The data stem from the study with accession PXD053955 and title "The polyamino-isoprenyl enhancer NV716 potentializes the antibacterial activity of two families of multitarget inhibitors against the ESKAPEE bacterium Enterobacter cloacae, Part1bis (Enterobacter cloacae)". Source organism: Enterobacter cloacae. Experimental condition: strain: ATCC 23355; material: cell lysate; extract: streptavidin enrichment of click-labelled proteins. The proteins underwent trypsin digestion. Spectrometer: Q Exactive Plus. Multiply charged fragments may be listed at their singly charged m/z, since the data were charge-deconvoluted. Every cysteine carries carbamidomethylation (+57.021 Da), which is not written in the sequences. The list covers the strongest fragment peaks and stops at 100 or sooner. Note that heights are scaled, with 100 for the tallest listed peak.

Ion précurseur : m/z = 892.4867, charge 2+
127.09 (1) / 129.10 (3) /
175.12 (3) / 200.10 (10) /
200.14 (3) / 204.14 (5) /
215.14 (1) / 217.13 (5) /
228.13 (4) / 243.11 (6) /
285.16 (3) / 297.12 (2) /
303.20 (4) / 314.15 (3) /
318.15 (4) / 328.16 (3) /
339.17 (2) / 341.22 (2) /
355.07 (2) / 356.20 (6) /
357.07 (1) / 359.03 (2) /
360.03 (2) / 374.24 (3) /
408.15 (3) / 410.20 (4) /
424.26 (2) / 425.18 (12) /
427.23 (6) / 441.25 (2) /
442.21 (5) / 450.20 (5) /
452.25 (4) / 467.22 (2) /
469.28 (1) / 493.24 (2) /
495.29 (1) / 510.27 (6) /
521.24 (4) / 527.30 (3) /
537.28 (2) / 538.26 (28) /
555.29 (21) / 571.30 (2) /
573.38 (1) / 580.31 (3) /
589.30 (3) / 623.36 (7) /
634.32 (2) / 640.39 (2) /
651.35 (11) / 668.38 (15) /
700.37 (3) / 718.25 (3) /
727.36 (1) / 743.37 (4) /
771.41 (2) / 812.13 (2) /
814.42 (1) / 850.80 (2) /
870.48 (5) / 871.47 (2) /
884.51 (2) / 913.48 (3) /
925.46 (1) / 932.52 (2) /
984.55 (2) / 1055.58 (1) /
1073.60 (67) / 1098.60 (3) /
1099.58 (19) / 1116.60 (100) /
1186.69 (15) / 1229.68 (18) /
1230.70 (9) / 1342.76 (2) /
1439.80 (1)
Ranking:
#1 GAAQNIIPSSTGAAK[Carbamyl]AVGK (prob. 0.70)
#2 none of these (prob. 0.30)
Observed mass: 1782.959 Da
What each peak is:
129.10 → y1-H2O
200.10 → b3
200.14 → int NI-CO
204.14 → y2
228.13 → int NI
243.11 → int QN
303.20 → y3
314.15 → int AQN
328.16 → b4
341.22 → int NII
356.20 → int QNI
374.24 → y4
425.18 → b5-NH3
427.23 → int AQNI
442.21 → b5
469.28 → int QNII
510.27 → y11++
527.30 → a6
537.28 → b6-H2O
538.26 → b6-NH3
555.29 → b6
640.39 → a7
651.35 → b7-NH3
668.38 → b7
932.52 → y10
1098.60 → y12-H2O
1099.58 → y12-NH3
1116.60 → y12
1229.68 → y13
1230.70 → y13 isotope
1342.76 → y14
1439.80 → y15-NH3